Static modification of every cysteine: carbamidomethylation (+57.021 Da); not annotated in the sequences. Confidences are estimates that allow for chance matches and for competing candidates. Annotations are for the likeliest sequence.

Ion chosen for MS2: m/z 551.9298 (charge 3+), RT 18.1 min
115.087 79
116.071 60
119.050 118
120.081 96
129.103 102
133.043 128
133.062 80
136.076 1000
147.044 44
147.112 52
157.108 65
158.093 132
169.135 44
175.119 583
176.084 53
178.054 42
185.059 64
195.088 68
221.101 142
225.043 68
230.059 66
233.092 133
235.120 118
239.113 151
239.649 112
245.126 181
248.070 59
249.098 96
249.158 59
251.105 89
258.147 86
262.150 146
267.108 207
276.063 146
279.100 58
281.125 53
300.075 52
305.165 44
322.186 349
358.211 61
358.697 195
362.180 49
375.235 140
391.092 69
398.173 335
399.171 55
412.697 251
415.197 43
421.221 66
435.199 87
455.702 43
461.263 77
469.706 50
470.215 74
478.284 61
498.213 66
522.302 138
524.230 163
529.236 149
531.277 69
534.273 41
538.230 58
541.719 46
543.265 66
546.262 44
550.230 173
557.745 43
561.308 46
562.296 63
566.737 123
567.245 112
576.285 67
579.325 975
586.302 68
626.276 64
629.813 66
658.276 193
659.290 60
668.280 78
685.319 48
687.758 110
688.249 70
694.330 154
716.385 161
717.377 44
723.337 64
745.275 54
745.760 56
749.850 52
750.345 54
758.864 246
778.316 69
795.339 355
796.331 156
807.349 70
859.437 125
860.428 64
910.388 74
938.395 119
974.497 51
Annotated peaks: 120.08 [imm F]; 157.11 [y1-H2O+]; 158.09 [y1-NH3+]; 175.12 [y1+]; 195.09 [int. HG]; 239.11 [a2+]; 245.13 [y2-NH3+]; 249.10 [b2-H2O+]; 262.15 [y2+]; 267.11 [b2+]; 281.13 [int. E[Methyl]H]; 358.21 [y3-NH3+]; 358.70 [y6++]; 375.24 [y3+]; 398.17 [b6++]; 415.20 [int. EER]; 421.22 [y7-H2O++]; 469.71 [b7++]; 522.30 [y4+]; 529.24 [int. ERQD]; 538.23 [b8++]; 561.31 [y5-H2O+]; 562.30 [y5-NH3+]; 566.74 [b9++]; 579.33 [y5+]; 629.81 [y10++]; 694.33 [y11++]; 716.39 [y6+]; 749.85 [y12-H2O++]; 750.35 [y12-NH3++]; 758.86 [y12++]; 778.32 [b6-NH3+]; 795.34 [b6+]; 859.44 [y7+]; 938.40 [b7+]
Proposed peptides:
#1 HEERQDE[Methyl]HGFISR, probability 90%
Modified residues: methylation on E7
Elemental formula: C69H104N24O24
Monoisotopic mass: 1652.7655 Da
Explained intensity: 47%
Protein: Alpha-crystallin B chain (Cryab, P23927)
Protein positions: 104-116
Neutral mass: 1652.768 Da
Order taken from the database: R4-D6

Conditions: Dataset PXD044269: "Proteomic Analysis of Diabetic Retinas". Sample source (organism): Mus musculus. The study asks how diabetes changes the retinal proteome and O-glycoproteome in mice. Retinas from streptozotocin-induced diabetic and vehicle-treated control mice were taken 12 weeks after injection and analysed by global GeLC-MS/MS proteomics, with a separate O-glycan enriched workflow. Experimental condition: strain: C57BL/6J; material: retina; extract: global proteome (no glycan enrichment). Proteins were digested with trypsin. MS2 spectra: HCD, acquired on LTQ Orbitrap Velos.